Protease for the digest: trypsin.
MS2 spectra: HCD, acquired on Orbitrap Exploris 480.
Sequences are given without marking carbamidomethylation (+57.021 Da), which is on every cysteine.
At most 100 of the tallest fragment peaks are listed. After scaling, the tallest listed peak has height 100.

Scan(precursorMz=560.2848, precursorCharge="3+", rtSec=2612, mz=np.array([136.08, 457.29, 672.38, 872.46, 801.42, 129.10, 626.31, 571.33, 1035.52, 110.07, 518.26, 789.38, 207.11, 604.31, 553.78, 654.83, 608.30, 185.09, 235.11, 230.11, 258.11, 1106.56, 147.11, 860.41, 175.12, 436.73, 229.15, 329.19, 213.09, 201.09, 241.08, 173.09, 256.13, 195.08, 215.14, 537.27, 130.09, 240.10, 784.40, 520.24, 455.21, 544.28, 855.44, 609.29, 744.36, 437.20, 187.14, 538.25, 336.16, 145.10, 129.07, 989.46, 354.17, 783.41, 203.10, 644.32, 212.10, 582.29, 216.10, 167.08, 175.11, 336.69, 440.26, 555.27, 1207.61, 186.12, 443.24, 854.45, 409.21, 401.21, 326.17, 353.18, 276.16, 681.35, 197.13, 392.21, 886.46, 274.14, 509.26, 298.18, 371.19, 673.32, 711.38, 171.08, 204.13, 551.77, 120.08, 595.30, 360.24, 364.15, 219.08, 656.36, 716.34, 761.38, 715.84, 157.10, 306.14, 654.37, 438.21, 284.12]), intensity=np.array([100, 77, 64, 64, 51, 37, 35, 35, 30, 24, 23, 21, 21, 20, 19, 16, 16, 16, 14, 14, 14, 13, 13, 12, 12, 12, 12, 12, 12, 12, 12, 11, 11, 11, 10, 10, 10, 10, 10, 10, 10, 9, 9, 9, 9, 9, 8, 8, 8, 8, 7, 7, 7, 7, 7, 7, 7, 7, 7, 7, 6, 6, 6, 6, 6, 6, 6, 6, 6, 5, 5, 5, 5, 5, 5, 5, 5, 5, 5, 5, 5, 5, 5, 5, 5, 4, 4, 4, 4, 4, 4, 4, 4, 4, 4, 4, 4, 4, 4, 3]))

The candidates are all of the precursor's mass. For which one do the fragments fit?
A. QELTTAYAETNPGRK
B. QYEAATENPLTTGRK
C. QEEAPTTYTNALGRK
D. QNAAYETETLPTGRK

A fits best. Matches (b and y ions) = 22 for A, 2 for B, 4 for C and 2 for D.

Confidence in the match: very high, 99%
Peak identities:
mz,ion
129.10,y1-H2O
130.09,y1-NH3
136.08,Y immonium
145.10,int TA-CO
147.11,y1
173.09,int TA
175.11,int TT-CO
185.09,int TT-H2O
187.14,int LT-CO
197.13,int LT-H2O
201.09,int AE
203.10,int TT
207.11,int AY-CO
212.10,int NP
215.14,int LT
216.10,int TN
229.15,y4 2+
230.11,a2
235.11,int AY
240.10,b2-H2O
241.08,b2-NH3
256.13,int TTA-H2O
258.11,b2
274.14,int TTA
306.14,int AYA
336.16,int TAY
336.69,y6 2+
353.18,b3-H2O
354.17,b3-NH3
360.24,y3
364.15,int YAE
371.19,b3
392.21,y7-H2O 2+
401.21,y7 2+
436.73,y8 2+
437.20,int TTAY
440.26,y4-NH3
455.21,b4-NH3
457.29,y4
509.26,y9-H2O 2+
518.26,y9 2+
553.78,y10 2+
555.27,b5-H2O
571.33,y5
595.30,y11-H2O 2+
604.31,y11 2+
626.31,b6-H2O
644.32,b6
654.37,y6-H2O
654.83,y12 2+
672.38,y6
711.38,y13 2+
783.41,y7-H2O
784.40,y7-NH3
789.38,b7-H2O
801.42,y7
854.45,y8-H2O
855.44,y8-NH3
860.41,b8-H2O
872.46,y8
989.46,b9-H2O
1035.52,y9
1106.56,y10
1207.61,y11